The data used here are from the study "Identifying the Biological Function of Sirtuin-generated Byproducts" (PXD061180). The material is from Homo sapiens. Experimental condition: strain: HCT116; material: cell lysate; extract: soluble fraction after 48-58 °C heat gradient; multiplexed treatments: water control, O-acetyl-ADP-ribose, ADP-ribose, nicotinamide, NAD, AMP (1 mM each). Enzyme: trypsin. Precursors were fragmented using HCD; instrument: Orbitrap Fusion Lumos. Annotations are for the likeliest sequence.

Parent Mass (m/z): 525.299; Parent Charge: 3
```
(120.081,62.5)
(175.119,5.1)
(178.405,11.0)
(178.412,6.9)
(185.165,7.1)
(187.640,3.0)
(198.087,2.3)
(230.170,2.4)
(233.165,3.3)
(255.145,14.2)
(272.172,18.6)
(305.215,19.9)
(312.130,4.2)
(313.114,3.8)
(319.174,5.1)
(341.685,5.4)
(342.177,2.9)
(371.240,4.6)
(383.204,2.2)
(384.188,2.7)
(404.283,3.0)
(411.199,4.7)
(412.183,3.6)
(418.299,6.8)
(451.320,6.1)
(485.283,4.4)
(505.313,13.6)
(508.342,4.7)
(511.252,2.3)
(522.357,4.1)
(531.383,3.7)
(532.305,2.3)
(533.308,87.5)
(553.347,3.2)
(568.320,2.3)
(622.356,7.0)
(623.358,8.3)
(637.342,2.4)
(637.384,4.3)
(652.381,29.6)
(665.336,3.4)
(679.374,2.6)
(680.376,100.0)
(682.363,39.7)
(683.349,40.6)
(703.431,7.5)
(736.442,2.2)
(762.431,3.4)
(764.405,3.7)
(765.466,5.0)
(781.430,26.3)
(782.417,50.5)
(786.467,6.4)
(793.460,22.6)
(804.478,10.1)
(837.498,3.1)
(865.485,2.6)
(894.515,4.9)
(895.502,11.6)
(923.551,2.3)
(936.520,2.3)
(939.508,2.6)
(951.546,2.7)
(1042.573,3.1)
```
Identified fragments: y1 (175.12); y2 (272.17); y3 (371.24); y4 (485.28); y5 (568.32); y6 (682.36); y6++ (341.69); y7 (781.43); y8 (894.52); b2 (533.31); b3 (680.38); b4 (793.46); y2-NH3 (255.15); y6-NH3 (665.34); y7-NH3 (764.41); a2 (505.31); a3 (652.38); a4 (765.47); int(NT[Dehydrated]) (198.09); int(NT[Dehydrated]N) (312.13); int(VNT[Dehydrated]N) (411.20); immonium F (120.08); tag ion (305.22)
Suggested sequence: [TMTpro]-PMFIVNT[Dehydrated]NVPR
Estimated confidence: 0.90
Molecular formula: C66[13C]7H117N17[15N]2O17S; Intensity explained: 65%; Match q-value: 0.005; Protein match: Macrophage migration inhibitory factor (MIF, P14174); Location: 2-12; Protein's organism: Homo sapiens